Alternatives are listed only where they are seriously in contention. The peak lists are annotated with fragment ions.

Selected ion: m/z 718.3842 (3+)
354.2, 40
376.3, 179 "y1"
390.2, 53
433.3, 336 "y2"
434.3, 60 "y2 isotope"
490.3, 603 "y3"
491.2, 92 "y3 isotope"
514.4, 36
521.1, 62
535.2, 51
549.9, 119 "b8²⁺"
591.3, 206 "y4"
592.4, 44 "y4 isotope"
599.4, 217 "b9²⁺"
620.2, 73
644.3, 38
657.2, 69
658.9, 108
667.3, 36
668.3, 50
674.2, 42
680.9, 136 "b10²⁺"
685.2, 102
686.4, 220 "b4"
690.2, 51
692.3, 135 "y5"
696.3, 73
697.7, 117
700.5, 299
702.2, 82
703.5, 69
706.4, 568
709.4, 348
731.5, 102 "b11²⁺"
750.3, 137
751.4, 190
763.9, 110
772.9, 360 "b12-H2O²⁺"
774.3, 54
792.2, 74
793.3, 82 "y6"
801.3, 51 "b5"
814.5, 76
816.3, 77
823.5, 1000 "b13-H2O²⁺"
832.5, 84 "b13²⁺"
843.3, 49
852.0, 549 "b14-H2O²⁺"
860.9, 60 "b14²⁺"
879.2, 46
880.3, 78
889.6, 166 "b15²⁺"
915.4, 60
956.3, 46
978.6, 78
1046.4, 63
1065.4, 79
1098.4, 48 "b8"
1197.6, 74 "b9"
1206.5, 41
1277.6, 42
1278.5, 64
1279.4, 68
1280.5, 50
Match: (tmt)-VIEDDPEAVYTTTGGK(tmt)
Estimated confidence: almost certain, 99%
Mods: a TMT 6/10/11-plex tag on the N-terminus and a TMT 6/10/11-plex tag on K16
Chemical formula: C89[13C]8H155N19[15N]2O33
Precursor error: +0.1 ppm
Explained intensity: 56%
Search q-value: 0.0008
From protein: Ephrin type-A receptor 7 (EPHA7, Q15375)
Protein positions: 782-797
Species: Homo sapiens
Stretches of unproven order: V1-D4, P6-A8

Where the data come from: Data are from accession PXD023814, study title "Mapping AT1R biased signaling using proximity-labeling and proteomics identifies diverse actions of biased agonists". The sample analysed here came from Homo sapiens. Experimental condition: material: cells (streptavidin-enriched proximity-labeled proteins); genotype: doxycycline-inducible AT1R-APEX overexpression; extract: biotin-streptavidin enrichment; method: TMT multiplexed labeling, Orbitrap. For digestion, trypsin was used. Fragmented using CID. Fragment m/z values are accurate only to about 0.5.